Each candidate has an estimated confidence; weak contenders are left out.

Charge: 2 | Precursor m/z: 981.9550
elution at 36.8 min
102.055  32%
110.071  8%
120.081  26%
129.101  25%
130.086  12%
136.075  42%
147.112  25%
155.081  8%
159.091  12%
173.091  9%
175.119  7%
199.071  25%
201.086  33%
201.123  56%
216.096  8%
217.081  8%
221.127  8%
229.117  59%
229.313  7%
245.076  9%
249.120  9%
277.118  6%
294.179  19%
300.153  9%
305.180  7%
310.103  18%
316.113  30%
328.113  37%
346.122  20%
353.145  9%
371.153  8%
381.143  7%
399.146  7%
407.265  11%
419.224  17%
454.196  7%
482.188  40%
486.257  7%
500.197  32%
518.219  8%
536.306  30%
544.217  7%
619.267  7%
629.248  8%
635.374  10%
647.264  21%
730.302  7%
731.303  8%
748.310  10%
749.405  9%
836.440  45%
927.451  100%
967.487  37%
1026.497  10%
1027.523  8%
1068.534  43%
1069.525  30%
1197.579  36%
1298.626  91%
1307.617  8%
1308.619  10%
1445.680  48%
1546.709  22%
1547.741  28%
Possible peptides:
#1 ESEATFTETMSNVELFK: 99%
Modified residues: none
Elemental formula: C85H131N19O32S
Bond coverage: 14 of 16
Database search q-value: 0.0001
Source protein: N-acetylmannosamine kinase (nanK, Q9KR61)
Location: 185-201
Species: Vibrio cholerae
Neutral mass: 1961.895 Da
Order taken from the database: E1-S2, A4-T5
Fragment assignments: 102.055 (a1) | 120.081 (imm. F) | 129.101 (y1-H2O) | 130.086 (y1-NH3) | 147.112 (y1) | 155.081 (internal-AT-H2O) | 173.091 (internal-AT) | 199.071 (b2-H2O) | 201.086 (internal-EA) | 201.123 (internal-VE-CO) | 217.081 (b2) | 221.127 (internal-TF-CO) | 229.117 (internal-VE) | 249.120 (internal-TF) | 294.179 (y2) | 328.113 (b3-H2O) | 346.122 (b3) | 399.146 (b4-H2O) | 407.265 (y3) | 500.197 (b5-H2O) | 536.306 (y4) | 635.374 (y5) | 647.264 (b6-H2O) | 748.310 (b7-H2O) | 749.405 (y6) | 836.440 (y7) | 967.487 (y8) | 1068.534 (y9) | 1197.579 (y10) | 1298.626 (y11) | 1445.680 (y12)

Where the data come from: Origin (species): Vibrio cholerae O1 biovar El Tor str. N16961. Cleavage enzyme: trypsin. How were the spectra acquired? On Q Exactive Plus, using HCD.